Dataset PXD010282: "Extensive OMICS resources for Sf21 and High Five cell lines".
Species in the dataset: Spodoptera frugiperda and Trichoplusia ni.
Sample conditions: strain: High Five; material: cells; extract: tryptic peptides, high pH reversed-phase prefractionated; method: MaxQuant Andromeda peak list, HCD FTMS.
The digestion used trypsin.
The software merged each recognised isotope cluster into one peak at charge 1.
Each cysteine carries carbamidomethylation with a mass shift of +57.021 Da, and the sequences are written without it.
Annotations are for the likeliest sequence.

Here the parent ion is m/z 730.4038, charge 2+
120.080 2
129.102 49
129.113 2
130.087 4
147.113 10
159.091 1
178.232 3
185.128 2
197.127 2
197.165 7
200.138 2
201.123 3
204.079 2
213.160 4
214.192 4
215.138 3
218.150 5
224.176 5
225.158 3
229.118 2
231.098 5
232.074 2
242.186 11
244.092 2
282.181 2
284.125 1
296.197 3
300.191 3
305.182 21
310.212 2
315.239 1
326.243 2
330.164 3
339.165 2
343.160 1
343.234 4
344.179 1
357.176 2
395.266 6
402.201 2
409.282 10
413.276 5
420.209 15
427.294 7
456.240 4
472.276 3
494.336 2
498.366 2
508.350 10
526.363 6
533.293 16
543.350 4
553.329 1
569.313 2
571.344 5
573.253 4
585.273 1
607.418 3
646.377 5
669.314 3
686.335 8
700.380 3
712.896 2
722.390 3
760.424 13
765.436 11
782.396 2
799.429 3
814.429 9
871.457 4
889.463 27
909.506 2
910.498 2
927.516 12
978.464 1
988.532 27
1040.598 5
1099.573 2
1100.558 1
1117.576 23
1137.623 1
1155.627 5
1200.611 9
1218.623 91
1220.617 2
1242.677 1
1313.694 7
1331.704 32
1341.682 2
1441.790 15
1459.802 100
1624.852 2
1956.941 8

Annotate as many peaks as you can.
147.113 y1, 218.150 y2, 305.182 y3, 420.209 y4, 533.293 y5, 646.377 y6, 760.424 y7, 889.463 y8, 988.532 y9, 1117.576 y10, 1218.623 y11, 1331.704 y12, 242.186 b2, 343.234 b3, 472.276 b4, 571.344 b5, 814.429 b7, 927.516 b8, 1040.598 b9, 1155.627 b10, 1313.694 b12, 129.102 y1-18, 130.087 y1-17, 200.138 y2-18, 201.123 y2-17, 402.201 y4-18, 871.457 y8-18, 1099.573 y10-18, 1200.611 y11-18, 224.176 b2-18, 225.158 b2-17, 553.329 b5-18, 909.506 b8-18, 1137.623 b10-18, 569.313 b10-18^2, 214.192 a2, 315.239 a3, 543.350 a5, 1459.802 prec, 197.127 int. LT-18, 215.138 int. LT, 229.118 int. EV, 231.098 int. TE, 244.092 int. EN, 330.164 int. TEV, 339.165 int. ENI-18, 343.160 int. VEN, 344.179 int. LTE, 357.176 int. ENI

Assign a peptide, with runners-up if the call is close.
- KLTEVENILDSAK [confident, 99%]